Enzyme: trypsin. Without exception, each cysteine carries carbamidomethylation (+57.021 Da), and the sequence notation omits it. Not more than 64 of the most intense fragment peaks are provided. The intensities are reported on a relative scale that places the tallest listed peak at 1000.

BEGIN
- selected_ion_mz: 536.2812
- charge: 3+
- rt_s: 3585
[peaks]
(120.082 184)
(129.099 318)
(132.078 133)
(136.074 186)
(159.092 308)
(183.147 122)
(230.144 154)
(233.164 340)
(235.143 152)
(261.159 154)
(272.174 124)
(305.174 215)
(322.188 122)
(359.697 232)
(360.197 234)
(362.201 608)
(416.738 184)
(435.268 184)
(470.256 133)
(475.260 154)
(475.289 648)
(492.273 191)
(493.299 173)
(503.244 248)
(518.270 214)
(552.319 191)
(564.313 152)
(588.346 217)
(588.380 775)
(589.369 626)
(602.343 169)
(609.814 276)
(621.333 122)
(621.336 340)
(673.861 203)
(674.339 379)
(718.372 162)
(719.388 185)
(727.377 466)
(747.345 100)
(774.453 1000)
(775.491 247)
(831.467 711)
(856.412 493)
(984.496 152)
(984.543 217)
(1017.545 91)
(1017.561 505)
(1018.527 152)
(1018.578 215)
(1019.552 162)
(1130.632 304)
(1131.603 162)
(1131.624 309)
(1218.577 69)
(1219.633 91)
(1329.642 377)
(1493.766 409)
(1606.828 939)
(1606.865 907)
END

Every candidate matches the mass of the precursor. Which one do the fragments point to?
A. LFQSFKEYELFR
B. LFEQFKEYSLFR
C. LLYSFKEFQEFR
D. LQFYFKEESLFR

Choice A, LFQSFKEYELFR. The number of matched b and y ions is 10 for A, 5 for B, 2 for C and 4 for D.

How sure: confident, 99%
Peaks accounted for:
immonium F	120.08
immonium Y	136.07
a2	233.16
b2	261.16
y2	322.19
y3	435.27
y4	564.31
y9^2+	609.81
y5	727.38
y6	856.41
y7	984.50
y8	1131.60
y10-17	1329.64
y11	1493.77
prec	1606.83
Looks chimeric with: TKVYEPLWLIGSAK, charge 3, m/z 535.64; its peaks: y4 362.20, y5 475.29, b6 718.37, y7 774.45, b8 1017.55